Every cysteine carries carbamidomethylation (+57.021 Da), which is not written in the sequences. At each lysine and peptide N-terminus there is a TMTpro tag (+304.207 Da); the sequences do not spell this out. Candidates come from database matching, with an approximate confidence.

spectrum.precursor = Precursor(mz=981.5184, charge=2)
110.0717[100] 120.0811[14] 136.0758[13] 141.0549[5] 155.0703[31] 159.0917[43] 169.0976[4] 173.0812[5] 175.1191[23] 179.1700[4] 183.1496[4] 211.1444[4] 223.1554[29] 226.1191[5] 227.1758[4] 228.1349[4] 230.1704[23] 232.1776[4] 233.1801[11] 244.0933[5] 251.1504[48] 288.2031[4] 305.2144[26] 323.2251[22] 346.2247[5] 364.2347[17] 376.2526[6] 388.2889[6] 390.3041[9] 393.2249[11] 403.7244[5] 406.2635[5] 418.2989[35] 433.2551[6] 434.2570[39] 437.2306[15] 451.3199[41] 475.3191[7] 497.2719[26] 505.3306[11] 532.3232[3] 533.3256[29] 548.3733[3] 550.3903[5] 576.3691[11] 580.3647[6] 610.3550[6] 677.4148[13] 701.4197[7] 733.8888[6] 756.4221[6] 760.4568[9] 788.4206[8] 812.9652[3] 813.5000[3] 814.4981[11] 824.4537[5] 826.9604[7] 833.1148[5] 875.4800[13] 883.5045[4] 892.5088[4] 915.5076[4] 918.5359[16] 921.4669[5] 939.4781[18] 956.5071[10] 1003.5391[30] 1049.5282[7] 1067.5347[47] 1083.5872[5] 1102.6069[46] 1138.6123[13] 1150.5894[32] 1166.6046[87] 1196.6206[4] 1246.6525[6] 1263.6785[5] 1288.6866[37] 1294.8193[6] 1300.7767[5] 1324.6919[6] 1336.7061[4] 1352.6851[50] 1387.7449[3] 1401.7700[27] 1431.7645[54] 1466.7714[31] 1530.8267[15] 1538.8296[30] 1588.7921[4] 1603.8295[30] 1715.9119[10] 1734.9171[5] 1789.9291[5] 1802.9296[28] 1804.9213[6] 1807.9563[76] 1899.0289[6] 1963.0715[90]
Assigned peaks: 497.2719 = y4; 610.3550 = y5; 418.2989 = b1; 475.3191 = b2; 576.3691 = b3; 677.4148 = b4; 824.4537 = b5; 939.4781 = b6; 1067.5347 = b7; 1166.6046 = b8; 1352.6851 = b9; 1715.9119 = b12; 760.4568 = b5-CH4SO; 875.4800 = b6-CH4SO; 921.4669 = b6-H2O; 1003.5391 = b7-CH4SO; 1049.5282 = b7-H2O; 1102.6069 = b8-CH4SO; 1288.6866 = b9-CH4SO; 1401.7700 = b10-CH4SO; 1538.8296 = b11-CH4SO; 390.3041 = a1; 548.3733 = a3; 1138.6123 = a8; 1324.6919 = a9; 364.2347 = LHI internal; 437.2306 = WLH internal; 110.0717 = immonium H; 159.0917 = immonium W; 305.2144 = intact tag
ID: IGTTM[Oxidation]DQVWLHILD 99%
Elemental formula: C82[13C]7H141N19[15N]2O26S
Calculated monoisotopic mass: 1961.0253 Da
Mass error: -1.5 ppm
Intensity explained: 44%
Bond coverage: 11 of 13
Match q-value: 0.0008
Protein match: Myomesin-3 (MYOM3, A0A9F2N3M7)
Position in protein: 1251-1264
Taxon: Python bivittatus
Neutral mass: 1961.022 Da
Stretches of unproven order: H11-I12, L13-D14

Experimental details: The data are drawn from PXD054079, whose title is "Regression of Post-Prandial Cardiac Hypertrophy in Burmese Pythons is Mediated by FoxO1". The sample was taken from Python bivittatus. The enzyme used for digestion was trypsin. Note that the instrument was Q Exactive HF-X. These are deconvoluted peaks, so an ion of higher charge, the precursor included, can appear at its 1+ m/z.